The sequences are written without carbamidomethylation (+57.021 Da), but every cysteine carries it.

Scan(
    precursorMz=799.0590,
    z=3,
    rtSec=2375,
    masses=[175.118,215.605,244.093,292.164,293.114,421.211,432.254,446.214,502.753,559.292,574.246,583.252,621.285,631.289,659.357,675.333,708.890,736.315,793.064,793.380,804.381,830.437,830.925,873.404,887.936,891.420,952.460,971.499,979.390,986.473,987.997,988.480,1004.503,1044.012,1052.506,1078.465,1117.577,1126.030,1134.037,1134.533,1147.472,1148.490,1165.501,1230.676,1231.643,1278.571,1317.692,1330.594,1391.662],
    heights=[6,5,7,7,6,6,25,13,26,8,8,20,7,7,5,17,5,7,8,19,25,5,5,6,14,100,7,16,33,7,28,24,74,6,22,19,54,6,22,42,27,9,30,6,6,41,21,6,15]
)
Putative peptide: KYEAEDQDVSLLLSEQDREK
Posterior probability: 99%
Chemical formula: C101H163N27O40
Precursor error: +0.0 ppm
Matched intensity: 92%
Cleavages seen: 15 of 19
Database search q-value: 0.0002
Precursor neutral mass: 2394.155 Da
Annotation: 432.254 y3; 675.333 y5; 804.381 y6; 891.420 y7; 446.214 y7(2+); 1004.503 y8; 502.753 y8(2+); 1117.577 y9; 559.292 y9(2+); 1230.676 y10; 1317.692 y11; 659.357 y11(2+); 708.890 y12(2+); 830.437 y14(2+); 887.936 y15(2+); 952.460 y16(2+); 987.997 y17(2+); 1052.506 y18(2+); 1134.037 y19(2+); 292.164 b2; 421.211 b3; 621.285 b5; 736.315 b6; 979.390 b8; 1078.465 b9; 1165.501 b10; 583.252 b10(2+); 1278.571 b11; 1391.662 b12; 873.404 y7-H2O; 986.473 y8-H2O; 1044.012 y18-NH3(2+); 1147.472 b10-H2O; 1148.490 b10-NH3; 574.246 b10-H2O(2+); 631.289 b11-NH3(2+); 793.064 precursor-H2O(3+); 793.380 precursor-NH3(3+); 244.093 DQ internal; 293.114 YE internal; 1134.533 y19(2+)+i

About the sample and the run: Proteolytic enzyme: trypsin. Acquisition was done on Q Exactive HF.